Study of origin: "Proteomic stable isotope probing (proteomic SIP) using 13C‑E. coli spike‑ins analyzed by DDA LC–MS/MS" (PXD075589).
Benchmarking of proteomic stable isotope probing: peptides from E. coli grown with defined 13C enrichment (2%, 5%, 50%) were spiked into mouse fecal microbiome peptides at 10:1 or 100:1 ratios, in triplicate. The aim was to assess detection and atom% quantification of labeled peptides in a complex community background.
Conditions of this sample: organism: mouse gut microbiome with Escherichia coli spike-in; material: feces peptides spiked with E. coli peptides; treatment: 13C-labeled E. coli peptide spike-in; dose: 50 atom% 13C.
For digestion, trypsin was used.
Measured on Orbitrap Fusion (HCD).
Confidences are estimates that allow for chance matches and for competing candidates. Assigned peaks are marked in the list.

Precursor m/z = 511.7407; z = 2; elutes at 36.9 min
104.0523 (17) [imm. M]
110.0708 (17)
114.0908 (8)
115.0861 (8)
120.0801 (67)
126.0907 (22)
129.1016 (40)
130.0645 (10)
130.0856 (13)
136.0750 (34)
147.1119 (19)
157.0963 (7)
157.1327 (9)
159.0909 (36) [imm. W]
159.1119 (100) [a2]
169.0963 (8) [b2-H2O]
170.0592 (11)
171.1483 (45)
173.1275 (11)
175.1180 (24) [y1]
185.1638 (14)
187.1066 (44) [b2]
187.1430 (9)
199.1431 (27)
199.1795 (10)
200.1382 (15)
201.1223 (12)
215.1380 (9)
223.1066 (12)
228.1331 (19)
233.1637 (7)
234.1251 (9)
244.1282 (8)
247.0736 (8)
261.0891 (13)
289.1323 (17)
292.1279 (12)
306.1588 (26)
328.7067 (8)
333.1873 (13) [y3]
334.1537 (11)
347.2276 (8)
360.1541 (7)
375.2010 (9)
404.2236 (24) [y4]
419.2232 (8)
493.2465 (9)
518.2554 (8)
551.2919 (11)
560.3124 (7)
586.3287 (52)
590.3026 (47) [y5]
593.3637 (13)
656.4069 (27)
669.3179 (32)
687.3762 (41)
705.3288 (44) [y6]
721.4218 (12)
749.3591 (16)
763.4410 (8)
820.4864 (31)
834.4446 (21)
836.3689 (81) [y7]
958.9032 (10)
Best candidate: SVMDWASAR
Probability correct: 99%
Not ruled out: none
Modified residues: none
Calculated monoisotopic mass: 1021.4651 Da
Precursor error: +1.7 ppm
Share of listed intensity explained: 33%
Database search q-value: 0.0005
Measured neutral mass: 1021.467 Da
Specificity: one end was not made by the enzyme
Order not fixed by the main ion series: S1-V2, S7-A8